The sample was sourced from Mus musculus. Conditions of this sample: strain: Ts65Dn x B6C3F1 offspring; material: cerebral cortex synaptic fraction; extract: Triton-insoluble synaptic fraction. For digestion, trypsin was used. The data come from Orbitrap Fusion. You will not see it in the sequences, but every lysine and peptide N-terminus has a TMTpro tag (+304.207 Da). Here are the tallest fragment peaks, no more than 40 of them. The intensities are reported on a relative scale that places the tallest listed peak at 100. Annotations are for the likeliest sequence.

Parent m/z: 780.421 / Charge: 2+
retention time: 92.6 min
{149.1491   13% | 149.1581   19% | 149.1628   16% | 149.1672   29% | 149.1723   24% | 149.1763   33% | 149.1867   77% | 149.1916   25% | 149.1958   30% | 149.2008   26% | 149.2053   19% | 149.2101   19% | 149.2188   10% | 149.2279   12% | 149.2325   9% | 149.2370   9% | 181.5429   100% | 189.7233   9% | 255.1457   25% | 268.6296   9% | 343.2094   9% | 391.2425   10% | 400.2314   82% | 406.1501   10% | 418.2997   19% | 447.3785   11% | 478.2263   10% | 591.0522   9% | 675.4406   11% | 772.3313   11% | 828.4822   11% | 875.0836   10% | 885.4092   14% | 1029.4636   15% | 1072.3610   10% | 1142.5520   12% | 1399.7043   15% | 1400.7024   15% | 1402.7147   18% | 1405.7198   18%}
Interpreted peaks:
343.2094: y3 +APR
400.2314: y4 +G
885.4092: y9
1029.4636: y11 +GS
1142.5520: y12 +L
418.2997: b1 +L
675.4406: b4 +LGS
255.1457: y2-17
Peptide call: LLGSPGSEDGAPR, 0.90
Calculated mass: 1558.8276 Da
From protein: (3R)-3-hydroxyacyl-CoA dehydrogenase (Hsd17b8, P50171)
Residues: 52-64